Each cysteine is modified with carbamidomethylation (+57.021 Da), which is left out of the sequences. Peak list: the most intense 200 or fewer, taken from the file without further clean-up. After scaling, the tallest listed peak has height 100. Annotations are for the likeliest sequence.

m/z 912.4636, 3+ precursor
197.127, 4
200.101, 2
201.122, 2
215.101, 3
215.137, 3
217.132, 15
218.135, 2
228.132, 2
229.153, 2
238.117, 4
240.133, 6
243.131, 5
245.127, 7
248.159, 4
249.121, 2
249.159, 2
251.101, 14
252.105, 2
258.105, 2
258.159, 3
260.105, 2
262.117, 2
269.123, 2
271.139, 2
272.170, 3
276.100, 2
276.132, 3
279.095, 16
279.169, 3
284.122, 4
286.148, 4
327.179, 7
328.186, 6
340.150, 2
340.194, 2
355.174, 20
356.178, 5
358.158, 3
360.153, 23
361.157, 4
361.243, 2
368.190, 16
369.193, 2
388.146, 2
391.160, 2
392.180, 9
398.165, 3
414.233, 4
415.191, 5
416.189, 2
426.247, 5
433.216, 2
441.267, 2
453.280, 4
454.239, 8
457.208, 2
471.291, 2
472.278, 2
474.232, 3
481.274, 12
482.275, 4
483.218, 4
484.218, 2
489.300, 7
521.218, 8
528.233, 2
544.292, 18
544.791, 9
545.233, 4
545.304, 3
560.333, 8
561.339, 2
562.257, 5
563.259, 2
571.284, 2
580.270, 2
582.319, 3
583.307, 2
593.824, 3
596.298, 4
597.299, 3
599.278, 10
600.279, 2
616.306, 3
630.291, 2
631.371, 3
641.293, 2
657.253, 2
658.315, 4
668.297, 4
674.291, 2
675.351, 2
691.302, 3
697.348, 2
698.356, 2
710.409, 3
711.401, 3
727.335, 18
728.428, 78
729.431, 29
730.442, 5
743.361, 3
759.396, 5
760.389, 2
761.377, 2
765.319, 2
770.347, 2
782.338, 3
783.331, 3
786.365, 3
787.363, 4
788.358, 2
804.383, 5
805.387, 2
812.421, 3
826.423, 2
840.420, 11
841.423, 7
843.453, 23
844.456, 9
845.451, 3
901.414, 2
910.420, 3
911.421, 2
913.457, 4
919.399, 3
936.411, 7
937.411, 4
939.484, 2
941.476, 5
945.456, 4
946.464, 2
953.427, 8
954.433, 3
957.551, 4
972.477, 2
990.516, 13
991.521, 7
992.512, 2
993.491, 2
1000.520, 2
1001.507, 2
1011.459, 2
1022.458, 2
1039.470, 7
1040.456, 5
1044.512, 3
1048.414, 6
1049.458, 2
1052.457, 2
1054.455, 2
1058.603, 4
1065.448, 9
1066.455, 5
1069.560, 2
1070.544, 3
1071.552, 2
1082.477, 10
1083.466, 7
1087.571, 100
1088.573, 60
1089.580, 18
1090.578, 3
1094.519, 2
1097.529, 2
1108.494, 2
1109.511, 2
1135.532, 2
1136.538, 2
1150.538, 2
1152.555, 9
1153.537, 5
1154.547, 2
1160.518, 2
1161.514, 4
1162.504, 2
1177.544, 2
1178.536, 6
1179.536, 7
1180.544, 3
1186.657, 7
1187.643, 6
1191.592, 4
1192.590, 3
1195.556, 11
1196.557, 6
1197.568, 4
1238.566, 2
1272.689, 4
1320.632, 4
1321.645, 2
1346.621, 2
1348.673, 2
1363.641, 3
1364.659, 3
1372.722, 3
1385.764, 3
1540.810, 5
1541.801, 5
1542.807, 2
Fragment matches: y_2 248.159; y_3 361.243; y_4 489.300; y_5 560.333; y_6 631.371; y_7 728.428; y_8 843.453; y_9 990.516; y_10 1087.571; y_10²⁺ 544.292; y_11 1186.657; y_11²⁺ 593.824; y_12 1372.722; y_14 1540.810; b_2 279.095; b_3 392.180; b_4 521.218; b_5 668.297; b_6 782.338; b_7 953.427; b_8 1082.477; b_9 1195.556; b_11 1363.641; y_4-H2O 471.291; y_4-NH3 472.278; y_7-H2O 710.409; y_7-NH3 711.401; y_8-NH3 826.423; y_10-H2O 1069.560; y_10-NH3 1070.544; b_7-NH3 936.411; b_8-NH3 1065.448; b_9-H2O 1177.544; b_9-NH3 1178.536; b_11-NH3 1346.621; b_20-NH3²⁺ 1179.536; a_2 251.101; internal-VP 197.127; internal-AQ 200.101; internal-IT 215.137; internal-PF-CO 217.132; internal-PAA 240.133; internal-IE 243.131; internal-PF 245.127; internal-FN 262.117; internal-AAQ 271.139; internal-DPA 284.122; internal-NK(+43.01) 286.148; internal-PAW 355.174; internal-PFD 360.153; internal-PAAQ 368.190; internal-EFN 391.160; internal-K(+43.01)EI 414.233; internal-NK(+43.01)E 415.191; internal-FNK(+43.01) 433.216; internal-PAWV 454.239; internal-PFDP 457.208; internal-PAAQI 481.274; internal-EFNK(+43.01) 562.257; internal-PAAQIT 582.319; internal-PFDPAA 599.278; internal-PF-CO isotope 218.135; a_2 isotope 252.105; internal-PAW isotope 356.178; internal-PFD isotope 361.157; internal-PAAQ isotope 369.193; internal-PAAQI isotope 482.275; y_10²⁺ isotope 544.791; y_5 isotope 561.339; internal-EFNK(+43.01) isotope 563.259; internal-PFDPAA isotope 600.279; y_7 isotope 729.431; y_8 isotope 844.456; b_7-NH3 isotope 937.411; b_7 isotope 954.433; y_9 isotope 991.521; b_8-NH3 isotope 1066.455; y_10-NH3 isotope 1071.552; y_10 isotope 1088.573; y_10 2nd isotope 1089.580; y_10 3rd isotope 1090.578; b_9 isotope 1196.557; b_9 2nd isotope 1197.568; y_14 isotope 1541.801; y_14 2nd isotope 1542.807
Top hit: DYIEFNK(+43.01)EIPAWVPFDPAAQITK (strong, 90%)
PTMs: carbamylation on K7
Theoretical neutral mass: 2734.3643 Da
Precursor error: +1.7 ppm
Matched intensity: 68%
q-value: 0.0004
From protein: Zinc-alpha-2-glycoprotein (AZGP1, P25311)
Location: 143-165
Protein's organism: Homo sapiens
Observed mass: 2734.369 Da
Order taken from the database: D1-Y2, P10-A11, T22-K23

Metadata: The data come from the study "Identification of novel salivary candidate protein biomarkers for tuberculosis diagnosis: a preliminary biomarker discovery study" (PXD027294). The sample material stems from Homo sapiens. Sample conditions: material: saliva. Digested with trypsin. The spectra come from Q Exactive, and fragmentation was by HCD.